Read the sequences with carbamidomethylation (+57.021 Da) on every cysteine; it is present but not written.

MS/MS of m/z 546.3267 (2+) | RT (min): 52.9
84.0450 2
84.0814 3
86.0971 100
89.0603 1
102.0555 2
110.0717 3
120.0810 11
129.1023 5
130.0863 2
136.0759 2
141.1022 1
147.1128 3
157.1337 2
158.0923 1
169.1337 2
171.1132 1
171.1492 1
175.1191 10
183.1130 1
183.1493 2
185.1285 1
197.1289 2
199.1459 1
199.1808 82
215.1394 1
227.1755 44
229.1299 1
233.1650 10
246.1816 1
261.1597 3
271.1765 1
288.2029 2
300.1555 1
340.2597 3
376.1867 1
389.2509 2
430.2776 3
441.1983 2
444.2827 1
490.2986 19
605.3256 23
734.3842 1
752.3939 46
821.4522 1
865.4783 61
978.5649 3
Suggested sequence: LIIFDTTLR 99%
Modified residues: none | Mass error: +0.2 ppm | Explained intensity: 90% | Bonds covered: 8 of 8 | From protein: 2-isopropylmalate synthase (leuA, Q0KCT8) | Species: Cupriavidus necator | Observed mass: 1090.639 Da
What each peak is:
86.0971,immonium L/I
120.0810,immonium F
158.0923,y1-NH3
175.1191,y1
197.1289,TL-H2O internal
199.1808,a2
215.1394,TL internal
227.1755,b2
233.1650,IF-CO internal
261.1597,IF internal
271.1765,y2-NH3
288.2029,y2
340.2597,b3
376.1867,IFD internal
389.2509,y3
490.2986,y4
605.3256,y5
734.3842,y6-H2O
752.3939,y6
865.4783,y7
978.5649,y8

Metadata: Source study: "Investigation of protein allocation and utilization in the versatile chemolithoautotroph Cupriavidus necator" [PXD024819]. The sample was taken from Cupriavidus necator H16. The digestion used trypsin. MS instrument: Q Exactive HF | fragmentation: HCD.